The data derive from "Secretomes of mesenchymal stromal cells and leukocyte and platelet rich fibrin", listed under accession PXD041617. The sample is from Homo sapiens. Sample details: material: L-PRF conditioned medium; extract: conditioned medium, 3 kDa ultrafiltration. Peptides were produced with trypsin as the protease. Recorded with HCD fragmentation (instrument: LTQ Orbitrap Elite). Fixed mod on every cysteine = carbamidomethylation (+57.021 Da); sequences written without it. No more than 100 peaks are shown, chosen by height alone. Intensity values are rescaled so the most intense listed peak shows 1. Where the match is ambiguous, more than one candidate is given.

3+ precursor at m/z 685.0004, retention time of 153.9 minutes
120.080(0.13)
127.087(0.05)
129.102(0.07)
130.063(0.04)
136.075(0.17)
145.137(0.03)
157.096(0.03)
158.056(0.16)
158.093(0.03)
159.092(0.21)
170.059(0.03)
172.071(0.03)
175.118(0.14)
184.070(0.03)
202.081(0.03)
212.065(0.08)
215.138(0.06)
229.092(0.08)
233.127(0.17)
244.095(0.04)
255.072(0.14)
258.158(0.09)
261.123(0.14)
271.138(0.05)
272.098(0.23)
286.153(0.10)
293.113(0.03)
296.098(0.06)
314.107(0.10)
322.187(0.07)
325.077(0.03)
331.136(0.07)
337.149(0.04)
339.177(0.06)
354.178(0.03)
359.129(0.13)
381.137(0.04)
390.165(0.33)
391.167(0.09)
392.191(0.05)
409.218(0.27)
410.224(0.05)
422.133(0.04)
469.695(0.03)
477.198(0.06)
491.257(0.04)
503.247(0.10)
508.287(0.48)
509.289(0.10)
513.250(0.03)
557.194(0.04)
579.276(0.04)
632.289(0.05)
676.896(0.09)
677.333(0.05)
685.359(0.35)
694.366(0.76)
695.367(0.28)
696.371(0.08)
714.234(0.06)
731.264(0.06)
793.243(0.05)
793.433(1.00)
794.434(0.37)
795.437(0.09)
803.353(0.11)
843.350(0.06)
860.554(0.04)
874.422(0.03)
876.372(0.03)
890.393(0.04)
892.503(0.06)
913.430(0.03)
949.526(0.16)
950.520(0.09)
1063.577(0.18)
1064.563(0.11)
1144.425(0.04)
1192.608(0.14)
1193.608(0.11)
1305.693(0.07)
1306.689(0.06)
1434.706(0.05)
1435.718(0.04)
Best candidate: [+43.0058]-NNSPYEIENGVVWVSFR
Conf.: 0.85
Mods: carbamylation on the N-terminus
Theoretical neutral mass: 2051.9701 Da
Cleavages seen: 13 of 16
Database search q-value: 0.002
Organism: Homo sapiens
Order not shown by the fragments: P4-E6, E8-N9
Assigned peaks: y1 175.12, y2 322.19, y3 409.22, y4 508.29, y5 694.37, y6 793.43, y7 892.50, y8 949.53, y10 1192.61, y11 1305.69, b1 158.06, b2 272.10, b3 359.13, y1-NH3 158.09, y3-NH3 392.19, y4-NH3 491.26, y5-NH3 2+ 339.18, b2-NH3 255.07, b6-NH3 731.26, a1 130.06, a3 331.14, GV-CO internal 129.10, GV internal 157.10, NG internal 172.07, NS-H2O internal 184.07, NS internal 202.08, PY-CO internal 233.13, VW-CO internal 258.16, PY internal 261.12, NGV internal 271.14, VW internal 286.15, YE internal 293.11, PYE internal 390.17, SPYE internal 477.20, PYEI internal 503.25, PYEIE internal 632.29, immonium F 120.08, immonium Y 136.08, immonium W 159.09, PYE internal isotope 391.17, y3 isotope 410.22, y4 isotope 509.29, y5 isotope 695.37, y5 2nd isotope 696.37, y6 isotope 794.43, y6 2nd isotope 795.44, y10 isotope 1193.61, y11 isotope 1306.69